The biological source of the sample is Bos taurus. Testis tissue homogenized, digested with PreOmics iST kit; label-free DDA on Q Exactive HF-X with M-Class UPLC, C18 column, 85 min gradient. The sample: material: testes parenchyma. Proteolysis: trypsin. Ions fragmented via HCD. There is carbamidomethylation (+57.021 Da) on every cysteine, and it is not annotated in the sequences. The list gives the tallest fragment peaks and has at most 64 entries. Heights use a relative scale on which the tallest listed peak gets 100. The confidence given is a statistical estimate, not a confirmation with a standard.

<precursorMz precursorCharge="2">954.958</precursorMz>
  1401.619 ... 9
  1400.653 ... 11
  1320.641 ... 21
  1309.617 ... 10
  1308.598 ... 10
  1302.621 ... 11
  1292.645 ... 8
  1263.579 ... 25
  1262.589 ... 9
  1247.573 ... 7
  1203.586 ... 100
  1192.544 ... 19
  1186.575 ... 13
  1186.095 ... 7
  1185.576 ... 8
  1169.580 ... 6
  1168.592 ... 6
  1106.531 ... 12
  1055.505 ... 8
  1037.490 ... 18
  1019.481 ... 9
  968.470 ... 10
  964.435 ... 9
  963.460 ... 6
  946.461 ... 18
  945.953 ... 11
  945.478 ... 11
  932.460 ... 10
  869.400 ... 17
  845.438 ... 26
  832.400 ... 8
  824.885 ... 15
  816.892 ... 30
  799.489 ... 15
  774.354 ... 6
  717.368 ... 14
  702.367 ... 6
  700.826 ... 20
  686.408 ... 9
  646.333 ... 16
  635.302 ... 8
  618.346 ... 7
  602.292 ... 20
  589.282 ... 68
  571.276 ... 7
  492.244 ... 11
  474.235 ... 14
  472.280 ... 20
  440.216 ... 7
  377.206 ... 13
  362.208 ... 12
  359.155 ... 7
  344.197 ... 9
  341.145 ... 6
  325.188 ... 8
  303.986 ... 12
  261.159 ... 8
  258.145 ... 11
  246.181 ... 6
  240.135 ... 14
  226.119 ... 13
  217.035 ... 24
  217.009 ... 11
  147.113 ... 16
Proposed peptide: LFTFHADICTLPDTEK at M+1
Conf.: probable
Formula: C86H130N20O27S
Calculated monoisotopic mass: 1906.9135 Da
Explained intensity: 30%
Bonds covered: 11 of 15
Neutral mass: 1907.901 Da (M+1 peak)
Order taken from the database: L1-F2, F4-H5, C9-T10, P12-D13
Ion assignments:
- 147.113: y1
- 258.145: y2-H2O
- 261.159: b2
- 344.197: b3-H2O
- 362.208: b3
- 377.206: y3
- 571.276: y5-H2O
- 589.282: y5
- 646.333: b5
- 702.367: y6
- 717.368: b6
- 816.892: b14²⁺
- 832.400: b7
- 945.478: b8
- 945.953: p-NH3²⁺
- 946.461: p-NH3²⁺+i
- 963.460: y8
- 1262.589: y11